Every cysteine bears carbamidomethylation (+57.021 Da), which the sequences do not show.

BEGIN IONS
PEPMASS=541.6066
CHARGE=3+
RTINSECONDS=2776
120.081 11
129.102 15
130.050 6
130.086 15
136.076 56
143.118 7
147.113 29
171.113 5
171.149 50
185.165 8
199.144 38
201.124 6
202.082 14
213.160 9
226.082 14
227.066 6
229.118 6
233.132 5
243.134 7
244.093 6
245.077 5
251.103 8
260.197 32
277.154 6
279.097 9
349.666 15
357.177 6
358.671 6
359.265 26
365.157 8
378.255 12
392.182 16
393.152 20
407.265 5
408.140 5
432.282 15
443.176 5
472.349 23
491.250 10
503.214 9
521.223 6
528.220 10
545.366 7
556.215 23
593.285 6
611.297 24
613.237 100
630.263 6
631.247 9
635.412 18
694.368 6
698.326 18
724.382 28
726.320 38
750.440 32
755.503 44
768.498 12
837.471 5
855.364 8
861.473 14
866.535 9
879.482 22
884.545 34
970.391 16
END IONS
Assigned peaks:
b6-H2O+ 613.237
imm(Y) 136.076
b7-H2O+ 726.320
y6+ 750.440
y2+ 260.197
y1+ 147.113
y3+ 359.265
y4+ 472.349
b5-H2O+ 556.215
y7+ 879.482
b4-H2O+ 393.152
y5+ 635.412
internal-DYL 392.182
b9-H2O+ 970.391
y1-NH3+ 130.086
y1-H2O+ 129.102
y7-H2O+ 861.473
internal-DYLV 491.250
b6+ 631.247
internal-DY 279.097
internal-LV 213.160
internal-LV-CO 185.165
internal-DY-CO 251.103
b8-H2O+ 855.364
internal-IE 243.134
internal-GI-CO 143.118
internal-YL 277.154
internal-ED-H2O 227.066
internal-IEDY 521.223
internal-ED 245.077
internal-GI 171.113
internal-EDY 408.140
Call: EGSHYGIEDYLVIK
Estimated probability: 0.99
Formula: C74H111N17O24
Monoisotopic mass: 1621.7988 Da
Precursor error: -0.5 ppm
Share of listed intensity explained: 58%
Bonds covered: 8 of 13
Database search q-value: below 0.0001
Protein: NADP-dependent succinate-semialdehyde dehydrogenase I (gabD3, Q0K100)
Residues: 462-475
Order not fixed by the main ion series: E1-G6
Looks chimeric with: VVEPLITLAK (2+, m/z 541.84): b2+ 199.144, y4+ 432.282, y5+ 545.366, y7+ 755.503, y8+ 884.545

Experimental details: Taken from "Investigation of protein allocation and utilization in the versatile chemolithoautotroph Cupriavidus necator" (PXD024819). The biological material was derived from Cupriavidus necator H16. Sample details: strain: H16 (DSM 428); genome: GCA_000009285.2; material: whole cells; setting: chemostat steady state; medium: minimal medium, ammonium limitation (fructose carbon source); dilution rate: 0.20 per hour. Digestion: trypsin. Note that the data were acquired on Q Exactive HF with HCD fragmentation.